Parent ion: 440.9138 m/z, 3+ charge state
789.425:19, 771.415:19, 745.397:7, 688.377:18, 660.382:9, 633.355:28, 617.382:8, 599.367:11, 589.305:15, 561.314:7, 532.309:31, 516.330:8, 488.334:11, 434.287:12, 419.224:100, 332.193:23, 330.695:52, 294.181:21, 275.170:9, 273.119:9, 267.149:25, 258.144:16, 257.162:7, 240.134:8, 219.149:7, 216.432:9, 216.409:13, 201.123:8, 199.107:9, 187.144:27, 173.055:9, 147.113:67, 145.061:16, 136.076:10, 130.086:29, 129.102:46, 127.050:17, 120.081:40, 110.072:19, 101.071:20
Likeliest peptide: GDLRFVTISGQK
Est. probability: 99%
Other candidates: none close
Monoisotopic mass: 1319.7197 Da | Cleavages seen: 8 of 11 | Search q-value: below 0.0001 | Protein match: Microtubule-actin cross-linking factor 1, isoforms 1/2/3/4 (Macf1, Q9QXZ0) | Position in protein: 3899-3910 | Taxon: Mus musculus | Precursor neutral mass: 1319.720 Da | Order taken from the database: G1-D2, L3-F5
Ions assigned:
789.425:19 <b7>, 771.415:19 <b7-H2O>, 745.397:7 <unknown>, 688.377:18 <b6>, 660.382:9 <a6>, 633.355:28 <y6>, 617.382:8 <unknown>, 599.367:11 <unknown>, 589.305:15 <b5>, 561.314:7 <a5>, 532.309:31 <y5>, 516.330:8 <int LRFV>, 488.334:11 <unknown>, 434.287:12 <unknown>, 419.224:100 <y4>, 332.193:23 <y3>, 330.695:52 <unknown>, 294.181:21 <unknown>, 275.170:9 <y2>, 273.119:9 <int SGQ>, 267.149:25 <unknown>, 258.144:16 <a3>, 257.162:7 <y2-H2O>, 240.134:8 <unknown>, 219.149:7 <unknown>, 216.432:9 <unknown>, 216.409:13 <unknown>, 201.123:8 <int VT>, 199.107:9 <unknown>, 187.144:27 <unknown>, 173.055:9 <b2>, 147.113:67 <y1>, 145.061:16 <a2>, 136.076:10 <unknown>, 130.086:29 <y1-NH3>, 129.102:46 <y1-H2O>, 127.050:17 <unknown>, 120.081:40 <immonium F>, 110.072:19 <unknown>, 101.071:20 <immonium Q>

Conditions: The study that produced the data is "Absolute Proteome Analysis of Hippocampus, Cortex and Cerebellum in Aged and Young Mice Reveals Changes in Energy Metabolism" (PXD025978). Species of origin: Mus musculus. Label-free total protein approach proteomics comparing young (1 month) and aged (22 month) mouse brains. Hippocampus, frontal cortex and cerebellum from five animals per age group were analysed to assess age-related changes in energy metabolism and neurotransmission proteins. Sample details: strain: C57BL/10J; extract: SDS lysate, MED FASP LysC and trypsin digest. Proteolysis: trypsin. Spectra were recorded on Q Exactive HF using HCD fragmentation.